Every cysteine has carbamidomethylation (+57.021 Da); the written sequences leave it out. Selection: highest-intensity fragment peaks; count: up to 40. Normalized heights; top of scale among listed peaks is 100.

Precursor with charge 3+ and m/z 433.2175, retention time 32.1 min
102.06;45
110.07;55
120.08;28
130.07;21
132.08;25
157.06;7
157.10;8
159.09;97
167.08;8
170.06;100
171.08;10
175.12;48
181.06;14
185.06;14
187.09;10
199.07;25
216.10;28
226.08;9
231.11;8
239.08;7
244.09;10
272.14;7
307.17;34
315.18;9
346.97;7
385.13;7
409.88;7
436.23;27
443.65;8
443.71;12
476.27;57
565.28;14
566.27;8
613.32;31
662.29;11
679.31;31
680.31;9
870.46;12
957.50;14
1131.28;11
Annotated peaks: y1 +R at 175.12, y4 +GIM at 476.27, y5 +H at 613.32, y5++ at 307.17, y8 +GSL at 870.46, y9 +S at 957.50, b2 +NE at 244.09, b2-H2O at 226.08, a2 at 216.10, imm(E) at 102.06, imm(H) at 110.07
ID: NEPSGSLHGIMR
How sure: 0.99
Close rivals: none
Monoisotopic mass: 1296.6245 Da; Explained intensity: 38%; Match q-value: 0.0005

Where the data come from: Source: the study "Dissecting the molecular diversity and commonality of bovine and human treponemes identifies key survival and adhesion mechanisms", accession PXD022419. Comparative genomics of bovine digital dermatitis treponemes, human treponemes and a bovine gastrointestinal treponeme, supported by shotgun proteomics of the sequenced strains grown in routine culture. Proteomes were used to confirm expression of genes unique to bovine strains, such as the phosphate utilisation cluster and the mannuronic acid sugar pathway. Sample details: material: cell pellet. Proteolytic enzyme: trypsin. Run on Q Exactive.